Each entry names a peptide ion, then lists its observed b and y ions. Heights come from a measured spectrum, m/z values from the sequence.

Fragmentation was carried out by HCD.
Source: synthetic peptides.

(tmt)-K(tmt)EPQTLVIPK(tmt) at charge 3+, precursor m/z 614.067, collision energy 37
237.168; I=60 <y2 2+>
294.218; I=20 <b1 2+>
358.739; I=190 <b2 2+>
376.276; I=250 <y1>
407.265; I=40 <b3 2+>
471.295; I=210 <b4 2+>
473.328; I=999 <y2>
521.818; I=430 <b5 2+>
578.361; I=519 <b6 2+>
586.413; I=170 <y3>
587.428; I=80 <b1>
627.387; I=30 <y9 2+>
627.895; I=400 <b7 2+>
684.437; I=100 <b8 2+>
685.481; I=80 <y4>
716.471; I=80 <b2>
798.565; I=30 <y5>
899.613; I=20 <y6>
941.582; I=20 <b4>
1042.630; I=20 <b5>
1124.724; I=30 <y8>
1155.714; I=30 <b6>
1254.782; I=60 <b7>
1367.866; I=30 <b8>

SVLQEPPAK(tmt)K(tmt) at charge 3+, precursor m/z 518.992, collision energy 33
187.108; I=90 <b2>
300.192; I=40 <b3>
376.276; I=110 <y1>
428.250; I=20 <b4>
451.315; I=100 <y4 2+>
499.842; I=999 <y5 2+>
557.293; I=30 <b5>
564.363; I=230 <y6 2+>
628.392; I=140 <y7 2+>
684.934; I=90 <y8 2+>

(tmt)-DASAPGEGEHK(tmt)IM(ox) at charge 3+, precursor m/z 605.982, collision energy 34
166.053; I=111 <y1>
279.137; I=81 <y2>
345.197; I=172 <b1>
387.231; I=272 <y4 2+>
416.234; I=101 <b2>
451.752; I=30 <y5 2+>
480.263; I=172 <y6 2+>
503.266; I=272 <b3>
544.784; I=30 <y7 2+>
573.295; I=101 <y8 2+>
574.303; I=999 <b4>
590.775; I=403 <b10 2+>
621.821; I=151 <y9 2+>
636.395; I=161 <y3>
657.340; I=20 <y10 2+>
728.378; I=182 <b6>
769.404; I=71 <b11 2+>
773.454; I=81 <y4>
857.420; I=212 <b7>
914.442; I=131 <b8>
959.518; I=40 <y6>
1043.484; I=333 <b9>

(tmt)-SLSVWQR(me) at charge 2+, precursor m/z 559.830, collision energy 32
189.135; I=959 <y1>
317.202; I=310 <b1>
401.732; I=90 <y6 2+>
430.286; I=200 <b2>
503.272; I=90 <y3>
517.318; I=360 <b3>
602.341; I=90 <y4>
616.387; I=999 <b4>
689.373; I=180 <y5>
802.457; I=639 <y6>
930.525; I=450 <b6>